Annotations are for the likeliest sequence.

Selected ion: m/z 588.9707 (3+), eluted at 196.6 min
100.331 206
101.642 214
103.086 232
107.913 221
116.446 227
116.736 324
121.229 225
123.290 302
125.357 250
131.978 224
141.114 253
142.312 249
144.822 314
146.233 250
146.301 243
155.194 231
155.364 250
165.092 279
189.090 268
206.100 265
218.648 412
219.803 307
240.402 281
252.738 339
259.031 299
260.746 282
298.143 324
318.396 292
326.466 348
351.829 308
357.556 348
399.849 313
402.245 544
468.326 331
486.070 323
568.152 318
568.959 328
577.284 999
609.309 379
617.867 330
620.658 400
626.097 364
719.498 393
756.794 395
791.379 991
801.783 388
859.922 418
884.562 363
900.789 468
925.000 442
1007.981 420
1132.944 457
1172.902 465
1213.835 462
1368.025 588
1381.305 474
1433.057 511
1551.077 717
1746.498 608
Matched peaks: 402.245 = y4, 577.284 = b3, 791.379 = b5
First choice: [+229.1629]-MTDVDC[+57.0215]LLWAVGR - 90%
Monoisotopic mass: 1763.8902 Da
Error: +0.1 ppm
Explained intensity: 12%
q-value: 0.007
Protein: Glutathione reductase (MGAL_10B029158, A0A8B6DU33)
Protein positions: 264-276
Organism: Mytilus galloprovincialis
Precursor neutral mass: 1763.890 Da

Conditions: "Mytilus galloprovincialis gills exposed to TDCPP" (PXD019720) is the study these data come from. The sample was prepared from Mytilus galloprovincialis. Conditions of this sample: run type: fraction series; material: gills; mixed conditions: control, solvent control (acetone) and TDCPP 10 µg/L at 7 and 28 days; extract: high pH reversed-phase peptide fraction; fraction: fraction 6. The digest was prepared with trypsin. Measurements were performed with LTQ Orbitrap Elite as the instrument.